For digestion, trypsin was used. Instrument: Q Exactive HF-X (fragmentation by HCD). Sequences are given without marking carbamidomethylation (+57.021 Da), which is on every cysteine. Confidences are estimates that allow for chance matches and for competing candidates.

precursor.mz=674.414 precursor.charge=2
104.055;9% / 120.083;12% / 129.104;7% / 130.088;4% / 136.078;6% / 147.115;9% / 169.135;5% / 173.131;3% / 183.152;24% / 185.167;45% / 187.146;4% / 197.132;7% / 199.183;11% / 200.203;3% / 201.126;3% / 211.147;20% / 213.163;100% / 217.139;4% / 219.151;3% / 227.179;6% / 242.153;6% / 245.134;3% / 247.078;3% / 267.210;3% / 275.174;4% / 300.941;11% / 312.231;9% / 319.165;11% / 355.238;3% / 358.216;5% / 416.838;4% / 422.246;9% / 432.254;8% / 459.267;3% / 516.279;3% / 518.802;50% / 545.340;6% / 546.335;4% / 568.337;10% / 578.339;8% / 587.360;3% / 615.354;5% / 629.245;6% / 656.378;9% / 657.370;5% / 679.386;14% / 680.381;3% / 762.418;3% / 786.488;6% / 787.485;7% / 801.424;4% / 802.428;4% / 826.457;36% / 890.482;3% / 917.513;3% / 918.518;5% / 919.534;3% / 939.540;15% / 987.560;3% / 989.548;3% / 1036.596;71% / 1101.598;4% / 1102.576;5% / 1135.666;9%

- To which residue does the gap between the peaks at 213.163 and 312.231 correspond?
  Delta = 99.068; match: valine (V) (residue mass 99.068).

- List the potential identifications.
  {"LVVPLFTGVFGAK": "near certain"}

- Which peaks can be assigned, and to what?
  * 120.083 = immonium F
* 129.104 = y1-H2O
* 130.088 = y1-NH3
* 147.115 = y1
* 169.135 = int(VP-CO)
* 183.152 = int(PL-CO)
* 185.167 = a2
* 197.132 = int(VP)
* 201.126 = y2-NH3
* 211.147 = int(PL)
* 213.163 = b2
* 275.174 = y3
* 312.231 = b3
* 358.216 = int(PLF)
* 422.246 = y4
* 459.267 = int(PLFT)
* 518.802 = y10^2
* 568.337 = y11^2
* 578.339 = y6
* 615.354 = int(PLFTGV)
* 679.386 = y7
* 826.457 = y8
* 939.540 = y9
* 1036.596 = y10
* 1135.666 = y11